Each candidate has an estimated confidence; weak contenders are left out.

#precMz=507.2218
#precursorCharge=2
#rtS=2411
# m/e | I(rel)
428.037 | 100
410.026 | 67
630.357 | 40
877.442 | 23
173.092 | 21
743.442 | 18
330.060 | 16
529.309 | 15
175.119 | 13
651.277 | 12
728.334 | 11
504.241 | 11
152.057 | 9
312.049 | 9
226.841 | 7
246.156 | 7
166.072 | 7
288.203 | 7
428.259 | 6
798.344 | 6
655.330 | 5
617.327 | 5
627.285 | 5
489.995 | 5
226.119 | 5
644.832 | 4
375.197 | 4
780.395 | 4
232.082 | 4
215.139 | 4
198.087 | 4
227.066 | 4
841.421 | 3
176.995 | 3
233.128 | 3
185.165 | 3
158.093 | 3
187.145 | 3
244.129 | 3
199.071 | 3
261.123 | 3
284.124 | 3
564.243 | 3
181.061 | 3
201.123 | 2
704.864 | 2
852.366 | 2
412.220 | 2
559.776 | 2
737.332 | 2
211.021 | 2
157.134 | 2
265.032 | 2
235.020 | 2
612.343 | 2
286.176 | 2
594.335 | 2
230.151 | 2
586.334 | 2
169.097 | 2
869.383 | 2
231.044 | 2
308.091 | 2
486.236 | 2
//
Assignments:
ion	m/z
y1-NH3	158.093
y1	175.119
b3-H2O	198.087
y4	564.243
y5	651.277
y6	798.344
y7	869.383
Possible sequences:
1. GSAFSMEER | 90%
Formula: C41H64N12O16S
Calculated monoisotopic mass: 1012.4284 Da
Precursor error: +0.6 ppm
Matched intensity: 8%
Bond coverage: 5 of 8
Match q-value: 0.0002
Protein match: NAD-dependent malic enzyme (maeA, Q8XAS9)
Location: 29-37
Species: Escherichia coli
Neutral mass: 1012.429 Da
Order not fixed by the main ion series: G1-S2, M6-E8

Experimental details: Origin (species): Escherichia coli. The study asks how the T7 phage kinase (T7K, gene 0.7) counteracts bacterial defences, using phosphoproteomics of E. coli infected with wild-type T7 and kinase mutants, other phages, or carrying defence systems. The design includes uninfected controls, kinase knockout and catalytic-dead T7 mutants, time courses, and three biological replicates per infection state. Experimental condition: material: cells. Protease used: trypsin. Precursor fragmentation: HCD.